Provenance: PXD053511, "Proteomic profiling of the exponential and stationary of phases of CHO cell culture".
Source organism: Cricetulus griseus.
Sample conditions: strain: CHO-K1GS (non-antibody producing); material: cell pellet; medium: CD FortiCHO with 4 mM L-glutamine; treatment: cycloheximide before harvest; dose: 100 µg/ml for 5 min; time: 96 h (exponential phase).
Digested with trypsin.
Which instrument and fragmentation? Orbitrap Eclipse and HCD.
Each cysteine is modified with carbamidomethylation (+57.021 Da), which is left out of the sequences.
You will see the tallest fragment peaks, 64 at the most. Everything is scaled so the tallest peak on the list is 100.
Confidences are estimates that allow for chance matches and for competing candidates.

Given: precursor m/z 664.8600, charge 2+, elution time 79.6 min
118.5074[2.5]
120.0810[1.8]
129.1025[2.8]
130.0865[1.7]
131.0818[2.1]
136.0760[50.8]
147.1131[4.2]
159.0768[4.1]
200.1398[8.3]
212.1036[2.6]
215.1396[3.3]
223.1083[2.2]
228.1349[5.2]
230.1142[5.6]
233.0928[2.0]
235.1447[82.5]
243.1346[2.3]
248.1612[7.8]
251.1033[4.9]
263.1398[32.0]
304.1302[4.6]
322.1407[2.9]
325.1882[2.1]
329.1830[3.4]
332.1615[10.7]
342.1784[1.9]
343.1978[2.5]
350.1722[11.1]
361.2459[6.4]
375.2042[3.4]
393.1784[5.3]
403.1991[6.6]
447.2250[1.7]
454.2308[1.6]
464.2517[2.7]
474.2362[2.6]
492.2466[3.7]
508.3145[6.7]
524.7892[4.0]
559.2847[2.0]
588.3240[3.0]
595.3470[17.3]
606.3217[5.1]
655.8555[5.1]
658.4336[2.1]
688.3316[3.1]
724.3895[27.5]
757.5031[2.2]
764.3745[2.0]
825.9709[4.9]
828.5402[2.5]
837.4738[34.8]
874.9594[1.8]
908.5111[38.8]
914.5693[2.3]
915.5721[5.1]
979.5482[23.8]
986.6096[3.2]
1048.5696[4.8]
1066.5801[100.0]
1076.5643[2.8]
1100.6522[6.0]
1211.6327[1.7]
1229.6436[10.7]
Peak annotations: y1 +K (147.1131), y2 +T (248.1612), y3 +L (361.2459), y4 +F (508.3145), y5 +S (595.3470), y6 +E (724.3895), y7 +L (837.4738), y8 +A (908.5111), y9 +A (979.5482), y10 +S (1066.5801), y11 +Y (1229.6436), b2 +VY (263.1398), b3 +S (350.1722), b5 +AA (492.2466), y1-H2O (129.1025), y1-NH3 (130.0865), y10-H2O (1048.5696), y10-H2O^2 (524.7892), y11-H2O (1211.6327), y11-H2O^2 (606.3217), b3-H2O (332.1615), b4-H2O (403.1991), b5-H2O (474.2362), a2 (235.1447), a5 (464.2517), parent-H2O^2 (655.8555), int(SA-CO) (131.0818), int(SA) (159.0768), int(SAA-H2O) (212.1036), int(LT) (215.1396), int(YS-CO) (223.1083), int(SAA) (230.1142), int(YS-H2O) (233.0928), int(LE) (243.1346), int(YS) (251.1033), int(YSA-H2O) (304.1302), int(YSA) (322.1407), int(SAAL) (343.1978), int(YSAA) (393.1784), immonium F (120.0810), immonium Y (136.0760)
Proposed sequence: VYSAALESFLTK
Match probability: 99%
Next best: none
PTMs: none
Calculated monoisotopic mass: 1327.7024 Da
Precursor error: +2.3 ppm
Share of listed intensity explained: 88%
Bond coverage: 11 of 11
Neutral mass: 1327.705 Da